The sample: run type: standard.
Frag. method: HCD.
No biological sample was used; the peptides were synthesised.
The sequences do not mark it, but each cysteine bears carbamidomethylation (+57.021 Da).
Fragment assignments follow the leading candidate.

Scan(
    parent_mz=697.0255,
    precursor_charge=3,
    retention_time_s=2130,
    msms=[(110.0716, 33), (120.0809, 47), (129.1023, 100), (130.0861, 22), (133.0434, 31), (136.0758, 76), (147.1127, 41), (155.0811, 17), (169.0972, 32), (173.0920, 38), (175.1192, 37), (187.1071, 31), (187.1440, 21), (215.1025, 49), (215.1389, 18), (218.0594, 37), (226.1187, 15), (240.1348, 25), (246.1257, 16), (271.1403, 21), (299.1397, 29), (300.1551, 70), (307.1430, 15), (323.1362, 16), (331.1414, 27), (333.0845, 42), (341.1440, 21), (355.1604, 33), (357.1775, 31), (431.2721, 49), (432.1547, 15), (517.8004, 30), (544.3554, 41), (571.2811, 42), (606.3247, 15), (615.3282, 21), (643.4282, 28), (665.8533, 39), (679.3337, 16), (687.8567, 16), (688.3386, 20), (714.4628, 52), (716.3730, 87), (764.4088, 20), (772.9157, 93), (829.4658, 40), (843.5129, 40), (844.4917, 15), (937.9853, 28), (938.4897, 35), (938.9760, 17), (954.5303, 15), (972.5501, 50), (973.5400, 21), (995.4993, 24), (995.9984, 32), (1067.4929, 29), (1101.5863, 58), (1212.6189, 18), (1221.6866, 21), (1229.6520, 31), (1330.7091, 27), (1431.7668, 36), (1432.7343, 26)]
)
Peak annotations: 147.11 = y1; 431.27 = y3; 544.36 = y4; 643.43 = y5; 714.46 = y6; 843.51 = y7; 972.55 = y8; 1101.59 = y9; 1229.65 = y10; 615.33 = y10^2+; 1330.71 = y11; 665.85 = y11^2+; 1431.77 = y12; 716.37 = y12^2+; 772.92 = y13^2+; 829.47 = y14^2+; 937.99 = y16^2+; 995.50 = y17^2+; 215.10 = b2; 432.15 = b4; 129.10 = y1-H2O; 130.09 = y1-NH3; 954.53 = y8-H2O; 1212.62 = y10-NH3; 606.32 = y10-H2O^2+; 764.41 = y13-NH3^2+; 187.11 = a2; 187.14 = int LT-CO; 215.14 = int LT; 218.06 = int GC; 300.16 = int EAV; 331.14 = int GCI; 333.08 = int DGC; 133.04 = immonium C(cam); 938.49 = y16^2+ 13C; 996.00 = y17^2+ 13C
Peptide: VDGCILTTQEEEAVIRQK
Confidence: 99%
Modified residues: only the fixed ones | Calculated mass: 2088.0521 Da | Precursor error: +1.2 ppm | Share of listed intensity explained: 65% | Bond coverage: 15 of 17